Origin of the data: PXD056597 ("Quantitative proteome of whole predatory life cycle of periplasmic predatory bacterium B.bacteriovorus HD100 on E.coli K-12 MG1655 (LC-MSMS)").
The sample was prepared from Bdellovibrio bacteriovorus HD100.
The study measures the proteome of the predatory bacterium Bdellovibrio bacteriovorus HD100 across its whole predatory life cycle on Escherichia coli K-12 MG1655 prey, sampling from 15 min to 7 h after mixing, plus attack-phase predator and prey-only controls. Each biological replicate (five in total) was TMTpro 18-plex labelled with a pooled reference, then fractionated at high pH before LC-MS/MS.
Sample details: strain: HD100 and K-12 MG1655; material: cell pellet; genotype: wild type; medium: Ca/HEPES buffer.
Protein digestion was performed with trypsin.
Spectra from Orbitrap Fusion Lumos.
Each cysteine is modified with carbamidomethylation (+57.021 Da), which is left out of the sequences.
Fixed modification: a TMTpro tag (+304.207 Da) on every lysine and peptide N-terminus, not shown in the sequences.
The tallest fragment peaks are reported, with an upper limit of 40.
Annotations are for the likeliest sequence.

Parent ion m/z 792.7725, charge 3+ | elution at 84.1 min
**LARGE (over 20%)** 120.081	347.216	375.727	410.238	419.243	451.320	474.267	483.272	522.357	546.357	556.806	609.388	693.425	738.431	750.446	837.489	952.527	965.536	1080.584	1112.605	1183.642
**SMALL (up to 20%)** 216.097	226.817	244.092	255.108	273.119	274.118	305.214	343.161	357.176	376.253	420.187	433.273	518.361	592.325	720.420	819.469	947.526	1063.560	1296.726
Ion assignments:
y1 +K 451.32
y2 +A 522.36
y3 +S 609.39
y4 +E 738.43
y6 +DV 952.53
y7 +Q 1080.58
b1 +A 376.25
b2 +G 433.27
b3 +I 546.36
b4 +F 693.43
b5 +G 750.45
b7 +SQ 965.54
b8 +F 1112.61
b9 +A 1183.64
b10 +I 1296.73
y4-H2O 720.42
y7-NH3 1063.56
b6-H2O 819.47
b7-H2O 947.53
a3 518.36
internal SQ 216.10
internal QD 244.09
internal GSQ-H2O 255.11
internal GSQ 273.12
internal QDV 343.16
internal IQD 357.18
internal FGSQ 420.19
immonium F 120.08
cleaved tag 305.21
Peptide: AGIFGSQFAIQDVESAK [99%]
Molecular formula: C95[13C]14H172N22[15N]4O32
Precursor mass error: -1.1 ppm
Share of listed intensity explained: 73%
Protein match: Uncharacterized protein (Bd2436, Q6MKF8)
Location: 204-220
Precursor neutral mass: 2375.296 Da